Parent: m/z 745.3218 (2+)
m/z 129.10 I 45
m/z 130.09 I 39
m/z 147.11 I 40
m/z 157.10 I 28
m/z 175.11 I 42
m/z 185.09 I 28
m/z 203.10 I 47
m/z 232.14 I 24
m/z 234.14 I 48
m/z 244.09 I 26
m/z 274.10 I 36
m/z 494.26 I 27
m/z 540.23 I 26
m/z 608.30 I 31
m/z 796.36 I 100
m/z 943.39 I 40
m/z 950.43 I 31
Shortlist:
1) TTTGDAM(ox)GMNM(ox)ISK	0.98
Mods: oxidation on M7 and oxidation on M11
Monoisotopic mass: 1488.6259 Da
Precursor mass error: +2.1 ppm
Share of listed intensity explained: 88%
Bond coverage: 7 of 13
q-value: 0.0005
Order taken from the database: T3-A6, G8-M9, M11-I12
Marked peaks: 129.10 y1-H2O | 130.09 y1-NH3 | 147.11 y1 | 175.11 a2 | 185.09 b2-H2O | 203.10 b2 | 234.14 y2 | 244.09 int GDA | 274.10 int TGD | 494.26 y4 | 608.30 y5 | 796.36 y7 | 943.39 y8 | 950.43 y9-CH4SO

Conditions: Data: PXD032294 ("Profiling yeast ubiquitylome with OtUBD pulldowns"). Sample species: Saccharomyces cerevisiae. Recorded for this sample: material: whole cell lysate, affinity pulldown eluate; medium: YPD; time: mid-exponential phase. Proteolytic enzyme: trypsin. Acquisition was done on Q Exactive.